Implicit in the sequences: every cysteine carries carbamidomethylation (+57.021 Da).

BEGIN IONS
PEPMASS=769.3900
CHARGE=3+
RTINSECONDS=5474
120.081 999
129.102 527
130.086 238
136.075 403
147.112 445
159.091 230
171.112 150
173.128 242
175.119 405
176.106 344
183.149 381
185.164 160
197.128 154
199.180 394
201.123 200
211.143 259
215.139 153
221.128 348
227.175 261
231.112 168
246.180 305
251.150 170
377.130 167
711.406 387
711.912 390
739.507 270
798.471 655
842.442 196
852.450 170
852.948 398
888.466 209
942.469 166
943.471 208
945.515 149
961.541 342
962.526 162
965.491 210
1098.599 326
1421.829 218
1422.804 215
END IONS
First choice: FTQNMMMPIIHYPNEVIVK selected as M+1 (0.85); or another sequence or form (0.15)
Chemical formula: C105H165N25O27S3
Monoisotopic mass: 2304.1469 Da
From protein: NAD(P)H oxidoreductase RTN4IP1, mitochondrial (RTN4IP1, Q8WWV3)
Location: 59-77
Neutral mass: 2305.148 Da (M+1 peak)
Residues the ladder does not order: F1-M5, P8-I10, P13-I17
Peak assignments: immonium F 120.081 | y1-18 129.102 | y1-17 130.086 | immonium Y 136.075 | y1 147.112 | internal PI-28 183.149 | internal II-28 199.180 | internal PI 211.143 | a2 221.128 | internal II 227.175 | b2-18 231.112 | y2 246.180 | internal IH 251.150 | internal NMM 377.130 | y12^2+ 711.406 | y12^2+ isotope 711.912 | y7 798.471 | y14^2+ 842.442 | y8 961.541 | y9 1098.599 | y12 1421.829

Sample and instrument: The sample was prepared from Homo sapiens. Sample conditions: run type: fraction series; strain: HEK293; material: cells; dose: 1 mg peptide; fraction: 04. Peptides were produced with trypsin as the protease. Fragmentation: HCD.